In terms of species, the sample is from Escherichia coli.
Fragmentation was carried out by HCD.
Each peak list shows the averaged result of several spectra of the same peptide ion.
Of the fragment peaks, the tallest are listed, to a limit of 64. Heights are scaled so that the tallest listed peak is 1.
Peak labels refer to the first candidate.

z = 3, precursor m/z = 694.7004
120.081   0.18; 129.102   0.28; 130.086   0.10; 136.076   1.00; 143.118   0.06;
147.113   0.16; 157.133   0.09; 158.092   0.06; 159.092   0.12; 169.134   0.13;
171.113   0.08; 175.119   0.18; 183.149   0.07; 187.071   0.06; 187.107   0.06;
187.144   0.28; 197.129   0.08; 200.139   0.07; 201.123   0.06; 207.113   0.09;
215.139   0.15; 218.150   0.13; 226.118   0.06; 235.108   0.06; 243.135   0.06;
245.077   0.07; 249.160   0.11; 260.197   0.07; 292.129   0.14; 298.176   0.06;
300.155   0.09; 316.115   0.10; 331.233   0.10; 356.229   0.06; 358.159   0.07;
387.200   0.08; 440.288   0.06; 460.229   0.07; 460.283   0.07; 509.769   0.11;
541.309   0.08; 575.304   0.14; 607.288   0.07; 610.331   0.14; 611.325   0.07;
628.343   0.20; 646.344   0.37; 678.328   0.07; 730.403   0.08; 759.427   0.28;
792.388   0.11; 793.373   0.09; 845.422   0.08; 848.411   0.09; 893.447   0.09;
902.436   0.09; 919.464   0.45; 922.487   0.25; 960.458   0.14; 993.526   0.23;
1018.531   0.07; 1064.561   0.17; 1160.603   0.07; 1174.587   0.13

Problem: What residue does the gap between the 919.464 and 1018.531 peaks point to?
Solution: The gap amounts to 99.067; the matching residue is valine (V) at residue mass 99.068.

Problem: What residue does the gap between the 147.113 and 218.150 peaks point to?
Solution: A difference of 71.037 is observed; it matches alanine (A), residue mass 71.037.

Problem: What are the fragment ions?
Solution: 147.113 y1 +K; 218.150 y2 +A; 331.233 y3 +I; 575.304 y5 +DE; 646.344 y6 +A; 759.427 y7 +L; 922.487 y8 +Y; 993.526 y9 +A; 1064.561 y10 +A; 356.229 b3 +KVQ; 541.309 b5 +NA; 628.343 b6 +S; 919.464 b8 +YQ; 1018.531 b9 +V; 509.769 b9++; 1160.603 b11 +AA; 129.102 y1-H2O; 130.086 y1-NH3; 200.139 y2-H2O; 201.123 y2-NH3; 610.331 b6-H2O; 387.200 b7-H2O++; 902.436 b8-NH3; 143.118 int(VA-CO); 171.113 int(VA); 187.071 int(AD); 207.113 int(AY-CO); 215.139 int(EI-CO); 235.108 int(AY); 243.135 int(EI); 245.077 int(DE); 292.129 int(YQ); 300.155 int(LAD); 316.115 int(ADE); 358.159 int(DEI); 136.076 immonium Y; 611.325 b6-H2O M+1

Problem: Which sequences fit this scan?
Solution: KVQNASYQVAAYLADEIAK
How sure: 99%

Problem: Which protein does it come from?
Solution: Glutamate decarboxylase alpha (gadA, P69908), residues 341 to 359 (shared; other genes: 1).

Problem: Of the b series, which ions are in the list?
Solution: b3, b5, b6, b8, b9 and b11.

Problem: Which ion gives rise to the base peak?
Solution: m/z: 136.076 | Ion: immonium Y | Description: the immonium ion of tyrosine